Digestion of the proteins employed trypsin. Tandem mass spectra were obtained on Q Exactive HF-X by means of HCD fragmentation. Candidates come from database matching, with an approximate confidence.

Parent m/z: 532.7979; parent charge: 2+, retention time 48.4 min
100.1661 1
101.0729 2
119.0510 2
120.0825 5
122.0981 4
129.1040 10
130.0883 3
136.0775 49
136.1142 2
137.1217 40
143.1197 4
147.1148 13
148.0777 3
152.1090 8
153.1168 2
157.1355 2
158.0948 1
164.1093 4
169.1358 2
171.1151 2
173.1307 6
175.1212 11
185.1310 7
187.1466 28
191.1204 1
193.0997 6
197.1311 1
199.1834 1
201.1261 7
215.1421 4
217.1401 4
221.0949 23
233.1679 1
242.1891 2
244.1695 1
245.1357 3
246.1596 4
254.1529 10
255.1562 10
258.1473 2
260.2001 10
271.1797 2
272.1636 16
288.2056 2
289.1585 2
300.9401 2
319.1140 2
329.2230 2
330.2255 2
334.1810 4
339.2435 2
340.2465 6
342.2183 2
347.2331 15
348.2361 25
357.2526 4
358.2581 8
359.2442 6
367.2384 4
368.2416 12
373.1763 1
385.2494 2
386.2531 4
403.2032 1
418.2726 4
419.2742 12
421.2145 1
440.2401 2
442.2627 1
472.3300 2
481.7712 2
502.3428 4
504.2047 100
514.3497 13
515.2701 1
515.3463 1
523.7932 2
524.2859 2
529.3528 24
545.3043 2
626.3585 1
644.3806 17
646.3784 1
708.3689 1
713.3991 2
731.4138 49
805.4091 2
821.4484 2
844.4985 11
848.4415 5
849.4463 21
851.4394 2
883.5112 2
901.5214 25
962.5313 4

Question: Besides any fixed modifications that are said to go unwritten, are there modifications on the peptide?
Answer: No, nothing to report.

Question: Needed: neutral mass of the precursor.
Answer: 1063.581 Da, found by subtracting 1.00728 from the m/z and multiplying the difference by 2.

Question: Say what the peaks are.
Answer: immonium Y 136.0775, y1-17 158.0948, y1 175.1212, a2 193.0997, b2 221.0949, y2 246.1596, int GLS 258.1473, b3 334.1810, y3-17 342.2183, y3 359.2442, int GLSD 373.1763, b4-18 403.2032, b4 421.2145, y9-18^2 442.2627, y4 472.3300, precursor-18^2 523.7932, precursor-17^2 524.2859, y5 529.3528, y6 644.3806, y7-18 713.3991, y7 731.4138, y8 844.4985, y9-18 883.5112, y9 901.5214

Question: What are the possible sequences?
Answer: YGLSDGLLAR (very strong)

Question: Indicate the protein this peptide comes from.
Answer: ATP-grasp domain-containing protein (KII88_00955, A0AB35FX43, Leuconostoc gelidum), residues 496 to 505 (other genes whose proteins hold it: 2).

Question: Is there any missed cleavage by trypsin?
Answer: None.